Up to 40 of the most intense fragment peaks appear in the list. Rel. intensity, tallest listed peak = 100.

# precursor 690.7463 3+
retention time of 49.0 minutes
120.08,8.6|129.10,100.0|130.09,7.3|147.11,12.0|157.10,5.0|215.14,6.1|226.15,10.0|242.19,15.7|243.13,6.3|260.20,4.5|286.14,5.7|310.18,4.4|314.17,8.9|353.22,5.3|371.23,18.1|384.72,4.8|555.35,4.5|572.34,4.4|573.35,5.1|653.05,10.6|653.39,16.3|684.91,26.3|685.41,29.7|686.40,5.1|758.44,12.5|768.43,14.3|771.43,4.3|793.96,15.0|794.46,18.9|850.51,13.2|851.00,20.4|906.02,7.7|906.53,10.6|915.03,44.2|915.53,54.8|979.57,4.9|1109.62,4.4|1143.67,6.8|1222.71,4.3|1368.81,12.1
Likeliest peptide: LKEIAFPKAEELKAELLK (very strong, 99%)
Error: +1.7 ppm
Source protein: STAM-binding protein (STAMBP, O95630)
Organism: Homo sapiens
Measured neutral mass: 2069.217 Da
Order not fixed by the main ion series: P7-K8, A9-L16
Assignments: 120.08: immonium F, 129.10: y1-H2O, 130.09: y1-NH3, 147.11: y1, 215.14: int. EI-CO, 226.15: int. PK, 242.19: b2, 243.13: int. EI, 260.20: y2, 314.17: int. EIA, 353.22: b3-H2O, 371.23: b3, 555.35: b5, 572.34: y10²⁺, 653.05: y17³⁺, 653.39: y17³⁺+i, 684.91: y12²⁺, 685.41: y12²⁺+i, 758.44: y13²⁺, 793.96: y14²⁺, 794.46: y14²⁺+i, 850.51: y15²⁺, 851.00: y15²⁺+i, 906.02: b16²⁺, 915.03: y16²⁺, 915.53: y16²⁺+i, 1143.67: y10, 1368.81: y12

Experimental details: The sample derives from Homo sapiens. The proteins were cleaved with trypsin. Peptide fragmentation: HCD.